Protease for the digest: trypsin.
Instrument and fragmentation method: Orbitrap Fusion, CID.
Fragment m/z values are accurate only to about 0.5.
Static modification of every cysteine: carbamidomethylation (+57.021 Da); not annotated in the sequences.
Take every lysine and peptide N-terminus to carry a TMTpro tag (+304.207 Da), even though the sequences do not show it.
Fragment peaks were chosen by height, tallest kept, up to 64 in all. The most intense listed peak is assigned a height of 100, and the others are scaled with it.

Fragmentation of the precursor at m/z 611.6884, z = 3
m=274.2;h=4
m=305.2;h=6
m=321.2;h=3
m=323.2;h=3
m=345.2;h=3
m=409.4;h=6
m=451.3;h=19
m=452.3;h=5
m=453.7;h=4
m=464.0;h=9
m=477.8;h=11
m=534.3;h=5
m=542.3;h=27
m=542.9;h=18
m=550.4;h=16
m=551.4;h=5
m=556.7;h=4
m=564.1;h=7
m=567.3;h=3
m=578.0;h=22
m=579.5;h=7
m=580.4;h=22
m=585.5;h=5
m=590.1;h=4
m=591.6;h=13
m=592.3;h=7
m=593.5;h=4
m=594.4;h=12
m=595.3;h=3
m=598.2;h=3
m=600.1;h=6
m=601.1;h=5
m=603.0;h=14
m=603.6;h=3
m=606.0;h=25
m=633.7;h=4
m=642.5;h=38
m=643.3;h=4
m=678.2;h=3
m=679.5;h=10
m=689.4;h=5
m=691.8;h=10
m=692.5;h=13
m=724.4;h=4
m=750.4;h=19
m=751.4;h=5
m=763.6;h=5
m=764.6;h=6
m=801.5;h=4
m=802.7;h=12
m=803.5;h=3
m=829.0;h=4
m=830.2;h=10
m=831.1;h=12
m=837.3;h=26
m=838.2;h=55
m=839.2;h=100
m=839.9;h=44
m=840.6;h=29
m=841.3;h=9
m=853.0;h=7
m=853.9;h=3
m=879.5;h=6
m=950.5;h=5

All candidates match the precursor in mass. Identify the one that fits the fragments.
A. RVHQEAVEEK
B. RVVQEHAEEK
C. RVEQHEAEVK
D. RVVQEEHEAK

Answer: C
Matched fragment ions of the b and y series: 5 for A, 3 for B, 13 for C and 3 for D.

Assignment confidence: secure, 99%
Matched peaks: y1+ 451.3, y1+ isotope 452.3, b5++ 477.8, b6++ or b2-H2O+ 542.3, y2+ 550.4, y2+ isotope 551.4, b7++ 578.0, p-H2O+++ 606.0, b8++ 642.5, y3+ 679.5, b3+ 689.4, b9++ 691.8, y4+ 750.4, y4+ isotope 751.4, y5+ 879.5